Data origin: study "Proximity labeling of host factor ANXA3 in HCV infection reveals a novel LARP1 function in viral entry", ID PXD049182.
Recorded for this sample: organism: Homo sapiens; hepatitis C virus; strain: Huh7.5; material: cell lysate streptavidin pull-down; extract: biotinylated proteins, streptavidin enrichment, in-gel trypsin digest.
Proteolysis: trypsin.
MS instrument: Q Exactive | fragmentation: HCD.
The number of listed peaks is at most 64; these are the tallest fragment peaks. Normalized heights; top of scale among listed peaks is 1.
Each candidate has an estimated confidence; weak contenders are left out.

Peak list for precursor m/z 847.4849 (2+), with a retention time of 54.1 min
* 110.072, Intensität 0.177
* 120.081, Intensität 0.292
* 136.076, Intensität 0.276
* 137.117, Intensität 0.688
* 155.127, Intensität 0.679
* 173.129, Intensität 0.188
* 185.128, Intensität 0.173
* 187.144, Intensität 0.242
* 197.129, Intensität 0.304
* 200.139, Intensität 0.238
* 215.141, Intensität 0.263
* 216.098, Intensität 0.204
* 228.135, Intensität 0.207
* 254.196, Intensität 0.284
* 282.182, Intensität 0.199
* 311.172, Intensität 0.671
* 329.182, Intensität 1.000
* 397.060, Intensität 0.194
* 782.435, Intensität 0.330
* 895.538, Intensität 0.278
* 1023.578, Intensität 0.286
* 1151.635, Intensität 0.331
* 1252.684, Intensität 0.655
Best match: ITNLTQQLEQASIVK[+8.0142] (0.99)
Modifications: a heavy SILAC label on K15 | Molecular formula: C67[13C]6H128N18[15N]2O25 | Monoisotopic mass: 1692.9501 Da | Error: +3.0 ppm | Explained intensity: 82% | Backbone bonds with an ion: 9 of 14 | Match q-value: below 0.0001 | From protein: Desmoplakin (DSP, P15924) | Location: 1612-1626
Assignments:
137.117 → y1-H2O
155.127 → y1
187.144 → a2
197.129 → b2-H2O
200.139 → internal NL-CO
215.141 → b2
216.098 → internal TN
228.135 → internal NL
254.196 → y2
311.172 → b3-H2O
329.182 → b3
782.435 → y7
895.538 → y8
1023.578 → y9
1151.635 → y10
1252.684 → y11